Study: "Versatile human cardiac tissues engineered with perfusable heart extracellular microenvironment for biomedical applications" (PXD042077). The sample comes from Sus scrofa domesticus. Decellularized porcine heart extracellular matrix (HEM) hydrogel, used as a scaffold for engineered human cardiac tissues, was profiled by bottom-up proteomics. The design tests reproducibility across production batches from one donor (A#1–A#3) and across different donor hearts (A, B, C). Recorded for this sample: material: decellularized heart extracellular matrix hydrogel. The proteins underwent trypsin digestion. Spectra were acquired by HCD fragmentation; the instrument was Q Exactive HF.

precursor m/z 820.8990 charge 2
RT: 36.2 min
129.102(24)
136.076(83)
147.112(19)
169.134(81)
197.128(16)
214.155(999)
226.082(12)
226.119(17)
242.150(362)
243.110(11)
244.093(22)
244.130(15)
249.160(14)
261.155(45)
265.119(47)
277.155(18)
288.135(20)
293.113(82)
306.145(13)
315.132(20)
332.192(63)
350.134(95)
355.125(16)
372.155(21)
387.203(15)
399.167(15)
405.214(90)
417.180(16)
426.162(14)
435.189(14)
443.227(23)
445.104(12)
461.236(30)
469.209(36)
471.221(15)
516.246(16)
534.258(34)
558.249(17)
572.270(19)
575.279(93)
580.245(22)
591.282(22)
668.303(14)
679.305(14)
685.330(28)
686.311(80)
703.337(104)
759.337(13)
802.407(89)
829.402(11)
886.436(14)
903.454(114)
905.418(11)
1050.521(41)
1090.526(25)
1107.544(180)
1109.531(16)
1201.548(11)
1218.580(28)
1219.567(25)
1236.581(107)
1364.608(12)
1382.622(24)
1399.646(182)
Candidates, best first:
- [+57.0215]-AIYEGFTVQNEANK (confidence 60%)
Peak identities: 129.10 y1-H2O, 136.08 imm(Y), 147.11 y1, 214.16 a2, 226.08 int. NE-H2O, 242.15 b2, 243.11 int. QN, 244.09 int. NE, 244.13 y2-NH3, 249.16 int. IY-CO, 261.16 y2, 265.12 int. YE-CO, 277.16 int. IY, 288.14 int. GFT-H2O, 293.11 int. YE, 306.15 int. GFT, 315.13 int. NEA, 332.19 y3, 350.13 int. YEG, 372.16 int. QNE, 387.20 b3-H2O, 405.21 b3, 435.19 int. EGFT, 443.23 y4-H2O, 461.24 y4, 471.22 int. VQNE, 516.25 b4-H2O, 534.26 b4, 558.25 y5-NH3, 575.28 y5, 591.28 b5, 685.33 y6-H2O, 686.31 y6-NH3, 703.34 y6, 802.41 y7, 903.45 y8, 1050.52 y9, 1090.53 y10-NH3, 1107.54 y10, 1218.58 y11-H2O, 1219.57 y11-NH3, 1236.58 y11, 1382.62 y12-NH3, 1399.65 y12